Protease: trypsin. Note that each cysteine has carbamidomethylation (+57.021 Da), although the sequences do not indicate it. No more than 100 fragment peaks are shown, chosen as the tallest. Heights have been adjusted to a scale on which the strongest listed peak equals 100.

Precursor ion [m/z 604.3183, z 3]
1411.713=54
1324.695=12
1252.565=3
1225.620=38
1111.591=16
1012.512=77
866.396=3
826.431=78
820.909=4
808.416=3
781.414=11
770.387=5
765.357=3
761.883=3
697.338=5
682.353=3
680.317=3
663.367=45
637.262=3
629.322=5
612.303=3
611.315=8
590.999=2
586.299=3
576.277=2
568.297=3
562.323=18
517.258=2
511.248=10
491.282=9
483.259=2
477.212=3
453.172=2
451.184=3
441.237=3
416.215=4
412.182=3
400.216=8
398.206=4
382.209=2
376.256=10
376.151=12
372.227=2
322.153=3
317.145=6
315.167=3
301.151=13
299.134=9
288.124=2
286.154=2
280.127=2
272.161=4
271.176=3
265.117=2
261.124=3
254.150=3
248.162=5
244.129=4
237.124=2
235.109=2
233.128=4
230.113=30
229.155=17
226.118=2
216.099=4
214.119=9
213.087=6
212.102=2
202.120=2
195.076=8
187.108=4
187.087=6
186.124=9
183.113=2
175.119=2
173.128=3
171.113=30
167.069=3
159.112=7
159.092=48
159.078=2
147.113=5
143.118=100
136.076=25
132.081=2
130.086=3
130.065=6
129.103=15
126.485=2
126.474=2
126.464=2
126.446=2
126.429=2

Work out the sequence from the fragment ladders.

The precursor has m/z 604.3183 and charge 3+, which gives a neutral mass of 1809.933 Da.

Beginning at water plus a proton (19.018), read the y ions from the C-terminus:
y1 147.113: +128.095 = K
y2 248.162: +101.049 = T
y3 376.256: +128.094 = K
y4 491.282: +115.026 = D
y5 562.323: +71.041 = A
y6 663.367: +101.044 = T
y7 826.431: +163.064 = Y
y8 1012.512: +186.081 = W
y9 1111.591: +99.079 = V
y10 1225.620: +114.029 = N
y11 1324.695: +99.075 = V
y12 1411.713: +87.018 = S
What remains between the final y ion and the whole peptide (MH+)? 399.23 = unidentified residues

Stepping through the b ions from the N-terminus, beginning from a proton (1.007):
b2 171.113: +170.106 = a gap that could be A + V, or G + L/I
b3 272.161: +101.048 = T
b4 400.216: +128.055 = Q

From these steps alone: <gap 170.106>TQSVNVWYTADKTK.

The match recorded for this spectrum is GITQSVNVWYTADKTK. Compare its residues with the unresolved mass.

Gap 170.106 -> GI (170.106)
The peptide's calculated mass is 1809.926 Da.

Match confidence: confident
Interpreted peaks:
ion	m/z
a(2)	143.12
y(7)	826.43
y(8)	1012.51
y(12)	1411.71
immonium W	159.09
y(6)	663.37
y(10)	1225.62
int. TQ	230.11
b(2)	171.11
immonium Y	136.08
y(5)	562.32
y(9)	1111.59
y(1)-H2O	129.10
int. SVN	301.15
y(11)	1324.70
b(8)-H2O	781.41
y(3)	376.26
int. VN	214.12
int. TQS-H2O	299.13
int. VN-CO	186.12
y(4)	491.28
b(4)	400.22
int. SV-CO	159.11
int. TQS	317.15
y(1)	147.11
y(2)	248.16
y(13)++	770.39
int. TQSV	416.22
int. SV	187.11
b(3)	272.16
y(14)++	820.91
int. DK	244.13
int. QS	216.10
int. YTAD	451.18
b(7)-H2O	682.35
y(7)-H2O	808.42
int. QSV	315.17
y(13)-NH3++	761.88
b(3)-H2O	254.15
y(1)-NH3	130.09
b(4)-H2O	382.21
int. YT	265.12
a(4)	372.23
int. TQ-H2O	212.10
int. TQ-CO	202.12
int. VW	286.15
int. YT-CO	237.12